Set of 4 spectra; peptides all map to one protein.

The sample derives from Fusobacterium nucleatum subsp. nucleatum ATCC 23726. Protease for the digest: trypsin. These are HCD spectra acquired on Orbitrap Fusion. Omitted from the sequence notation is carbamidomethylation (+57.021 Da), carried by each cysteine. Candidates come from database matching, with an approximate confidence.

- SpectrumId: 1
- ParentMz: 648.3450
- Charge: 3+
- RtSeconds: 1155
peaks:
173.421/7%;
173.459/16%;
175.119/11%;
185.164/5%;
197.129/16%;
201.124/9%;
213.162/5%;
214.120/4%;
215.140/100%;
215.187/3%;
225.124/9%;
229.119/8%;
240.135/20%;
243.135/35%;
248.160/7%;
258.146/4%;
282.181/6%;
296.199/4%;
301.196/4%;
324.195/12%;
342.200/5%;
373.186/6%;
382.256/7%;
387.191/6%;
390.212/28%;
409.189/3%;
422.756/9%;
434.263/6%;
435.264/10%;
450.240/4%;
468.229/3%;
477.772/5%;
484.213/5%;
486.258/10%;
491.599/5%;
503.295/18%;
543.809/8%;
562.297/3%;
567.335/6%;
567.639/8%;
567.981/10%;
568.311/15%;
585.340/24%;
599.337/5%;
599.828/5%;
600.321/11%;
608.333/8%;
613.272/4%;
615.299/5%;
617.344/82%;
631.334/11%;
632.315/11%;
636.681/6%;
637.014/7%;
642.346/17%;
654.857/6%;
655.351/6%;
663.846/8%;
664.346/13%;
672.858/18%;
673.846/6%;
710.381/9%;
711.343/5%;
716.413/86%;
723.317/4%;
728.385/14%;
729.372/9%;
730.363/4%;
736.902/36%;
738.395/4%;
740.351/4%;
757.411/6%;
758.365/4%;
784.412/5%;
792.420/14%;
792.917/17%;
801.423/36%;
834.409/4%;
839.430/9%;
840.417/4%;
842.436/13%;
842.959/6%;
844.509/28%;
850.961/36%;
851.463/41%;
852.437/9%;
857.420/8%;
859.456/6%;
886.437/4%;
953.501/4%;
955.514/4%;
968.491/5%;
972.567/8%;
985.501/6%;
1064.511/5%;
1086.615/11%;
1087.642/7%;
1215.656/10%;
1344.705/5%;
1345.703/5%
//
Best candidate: EIVEKEENQKVNISQR [0.99]
Peak identities: 175.119 is y1, 201.124 is int. IS, 213.162 is int. IV, 214.120 is int. VN, 215.140 is a2, 225.124 is b2-H2O, 229.119 is int. VE, 240.135 is int. EK-H2O, 243.135 is b2, 258.146 is int. EK, 324.195 is b3-H2O, 342.200 is b3, 373.186 is y3-NH3, 387.191 is int. EKE, 390.212 is y3, 422.756 is y7++, 477.772 is y8-H2O++, 486.258 is int. VEKE, 503.295 is y4, 543.809 is y9++, 567.639 is y14+++, 599.337 is b5, 599.828 is y10-NH3++, 600.321 is y5-NH3, 608.333 is y10++, 617.344 is y5, 642.346 is prec-H2O+++, 654.857 is b11-H2O++, 655.351 is b11-NH3++, 663.846 is b11++, 664.346 is y11-NH3++, 672.858 is y11++, 710.381 is b6-H2O, 716.413 is y6, 728.385 is b6, 736.902 is y12++, 792.420 is y13-H2O++, 792.917 is y13-NH3++, 801.423 is y13++, 839.430 is b7-H2O, 840.417 is b7-NH3, 842.436 is y14-NH3++, 844.509 is y7, 850.961 is y14++, 851.463 is y14++ iso1, 857.420 is b7, 972.567 is y8, 1086.615 is y9, 1215.656 is y10, 1344.705 is y11, 1345.703 is y11 iso1

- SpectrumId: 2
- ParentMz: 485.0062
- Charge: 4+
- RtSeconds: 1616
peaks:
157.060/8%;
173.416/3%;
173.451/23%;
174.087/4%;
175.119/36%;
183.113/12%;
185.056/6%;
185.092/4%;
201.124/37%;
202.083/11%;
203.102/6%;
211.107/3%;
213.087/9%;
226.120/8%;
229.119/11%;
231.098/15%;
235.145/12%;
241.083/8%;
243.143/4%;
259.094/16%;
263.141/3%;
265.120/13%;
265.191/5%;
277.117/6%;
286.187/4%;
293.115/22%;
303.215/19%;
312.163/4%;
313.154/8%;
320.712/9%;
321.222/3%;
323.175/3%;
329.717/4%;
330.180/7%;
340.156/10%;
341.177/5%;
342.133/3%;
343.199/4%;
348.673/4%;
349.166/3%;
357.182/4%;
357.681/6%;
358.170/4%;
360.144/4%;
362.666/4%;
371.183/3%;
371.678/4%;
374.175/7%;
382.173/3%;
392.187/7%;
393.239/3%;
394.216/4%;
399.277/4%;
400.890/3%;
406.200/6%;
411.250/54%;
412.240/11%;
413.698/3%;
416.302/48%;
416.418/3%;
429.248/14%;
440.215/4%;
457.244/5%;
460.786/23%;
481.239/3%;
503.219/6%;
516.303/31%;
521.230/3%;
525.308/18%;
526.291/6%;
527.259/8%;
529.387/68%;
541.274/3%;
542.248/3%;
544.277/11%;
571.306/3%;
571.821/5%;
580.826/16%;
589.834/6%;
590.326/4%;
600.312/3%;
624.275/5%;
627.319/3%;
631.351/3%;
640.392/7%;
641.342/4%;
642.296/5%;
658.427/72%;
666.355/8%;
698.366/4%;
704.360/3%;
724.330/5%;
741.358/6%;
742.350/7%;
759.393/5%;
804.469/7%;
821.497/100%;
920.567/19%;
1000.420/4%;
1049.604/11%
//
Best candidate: SNKVDNTEEVYEILKR [0.99]
Peak identities: 174.087 is a2, 175.119 is y1, 185.056 is b2-NH3, 201.124 is int. EV-CO, 202.083 is b2, 203.102 is int. TE-CO, 213.087 is int. TE-H2O, 229.119 is int. EV, 231.098 is int. TE, 235.145 is int. VY-CO, 241.083 is int. EE-H2O, 259.094 is int. EE, 263.141 is int. VY, 265.120 is int. YE-CO, 265.191 is y4++, 286.187 is y2-NH3, 293.115 is int. YE, 303.215 is y2, 312.163 is b3-H2O, 313.154 is b3-NH3, 320.712 is y5-H2O++, 329.717 is y5++, 330.180 is b3, 342.133 is int. TEE-H2O, 343.199 is int. KVD, 360.144 is int. TEE, 371.183 is b7-H2O++, 371.678 is b7-NH3++, 374.175 is int. EVY-H2O, 392.187 is int. EVY, 399.277 is y3-NH3, 406.200 is int. YEI, 411.250 is y6++, 416.302 is y3, 429.248 is b4, 457.244 is int. NKVD, 460.786 is y7++, 516.303 is y8-H2O++, 521.230 is int. EEVY, 525.308 is y8++, 527.259 is b5-NH3, 529.387 is y4, 544.277 is b5, 580.826 is y9-H2O++, 589.834 is y9++, 631.351 is y10-H2O++, 658.427 is y5, 741.358 is b7-H2O, 742.350 is b7-NH3, 804.469 is y6-NH3, 821.497 is y6, 920.567 is y7, 1000.420 is b9-NH3, 1049.604 is y8

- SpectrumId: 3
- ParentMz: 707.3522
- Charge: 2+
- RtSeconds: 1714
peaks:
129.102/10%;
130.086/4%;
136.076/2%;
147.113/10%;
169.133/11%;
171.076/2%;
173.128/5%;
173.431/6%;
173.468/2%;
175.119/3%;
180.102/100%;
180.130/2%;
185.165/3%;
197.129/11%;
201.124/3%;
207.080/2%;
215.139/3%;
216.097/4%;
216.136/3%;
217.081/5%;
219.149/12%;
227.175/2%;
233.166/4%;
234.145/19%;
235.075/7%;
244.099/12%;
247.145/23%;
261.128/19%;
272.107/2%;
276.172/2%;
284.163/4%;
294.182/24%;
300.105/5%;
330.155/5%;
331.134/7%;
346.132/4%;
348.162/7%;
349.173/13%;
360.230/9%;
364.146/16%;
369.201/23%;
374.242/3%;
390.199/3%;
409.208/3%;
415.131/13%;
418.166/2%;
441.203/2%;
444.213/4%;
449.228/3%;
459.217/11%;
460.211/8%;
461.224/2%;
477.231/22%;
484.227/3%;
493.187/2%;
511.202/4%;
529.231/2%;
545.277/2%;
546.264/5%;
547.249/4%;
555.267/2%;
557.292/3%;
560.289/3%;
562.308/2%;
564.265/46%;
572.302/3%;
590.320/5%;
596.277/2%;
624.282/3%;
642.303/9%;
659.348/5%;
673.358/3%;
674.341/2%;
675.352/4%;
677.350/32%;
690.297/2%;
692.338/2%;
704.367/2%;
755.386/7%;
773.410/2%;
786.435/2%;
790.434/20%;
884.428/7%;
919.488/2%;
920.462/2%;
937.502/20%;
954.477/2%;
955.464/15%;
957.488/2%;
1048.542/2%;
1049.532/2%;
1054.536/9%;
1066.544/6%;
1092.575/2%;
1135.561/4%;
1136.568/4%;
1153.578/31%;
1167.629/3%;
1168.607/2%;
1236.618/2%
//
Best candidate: LM(ox)SEFLLSQDSK [0.99]
Peak identities: 129.102 is y1-H2O, 130.086 is y1-NH3, 147.113 is y1, 197.129 is b2-CH4SO, 216.136 is y2-H2O, 234.145 is y2, 261.128 is b2, 284.163 is b3-CH4SO, 348.162 is b3, 349.173 is y3, 374.242 is int. FLL, 444.213 is int. LSQD, 459.217 is y4-H2O, 460.211 is y4-NH3, 477.231 is y4, 564.265 is y5, 642.303 is y11-NH3++, 673.358 is b6-CH4SO, 675.352 is prec-CH4SO++, 677.350 is y6, 773.410 is y7-NH3, 790.434 is y7, 919.488 is y8-H2O, 937.502 is y8, 1048.542 is y9-H2O, 1066.544 is y9, 1135.561 is y10-H2O, 1136.568 is y10-H2O iso1, 1153.578 is y10, 1236.618 is y11-CH4SO

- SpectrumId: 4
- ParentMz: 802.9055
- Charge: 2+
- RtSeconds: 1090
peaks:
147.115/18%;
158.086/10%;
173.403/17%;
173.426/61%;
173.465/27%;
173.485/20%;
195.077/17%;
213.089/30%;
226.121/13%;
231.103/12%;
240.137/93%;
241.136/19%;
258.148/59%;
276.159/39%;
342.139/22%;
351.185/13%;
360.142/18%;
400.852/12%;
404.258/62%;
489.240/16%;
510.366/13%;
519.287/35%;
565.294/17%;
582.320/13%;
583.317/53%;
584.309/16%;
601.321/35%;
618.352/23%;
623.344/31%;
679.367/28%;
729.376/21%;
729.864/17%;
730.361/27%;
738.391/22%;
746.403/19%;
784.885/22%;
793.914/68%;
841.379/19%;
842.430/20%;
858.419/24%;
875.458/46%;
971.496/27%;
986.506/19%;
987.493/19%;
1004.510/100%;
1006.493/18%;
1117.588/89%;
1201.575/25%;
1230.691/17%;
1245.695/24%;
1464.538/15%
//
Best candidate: ETEKIEEQVDKEK [0.99]
Peak identities: 147.115 is y1, 213.089 is b2-H2O, 231.103 is b2, 258.148 is y2-H2O, 276.159 is y2, 342.139 is b3-H2O, 360.142 is b3, 404.258 is y3, 519.287 is y4, 583.317 is b5-H2O, 584.309 is b5-NH3, 601.321 is b5, 618.352 is y5, 623.344 is y10++, 679.367 is y11-NH3++, 729.376 is y6-NH3, 729.864 is b12++, 730.361 is b6, 738.391 is y12++, 746.403 is y6, 793.914 is prec-H2O++, 858.419 is y7-NH3, 875.458 is y7, 986.506 is y8-H2O, 1004.510 is y8, 1117.588 is y9, 1201.575 is b10, 1245.695 is y10

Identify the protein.
Signal recognition particle receptor FtsY (ftsY, D5RCM6).

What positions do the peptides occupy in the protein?
ETEKIEEQVDKEK (12-24), EIVEKEENQKVNISQR (25-40), SNKVDNTEEVYEILKR (97-112), LMSEFLLSQDSK (113-124).

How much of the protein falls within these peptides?
Out of 333 residues, 57; that is 17%.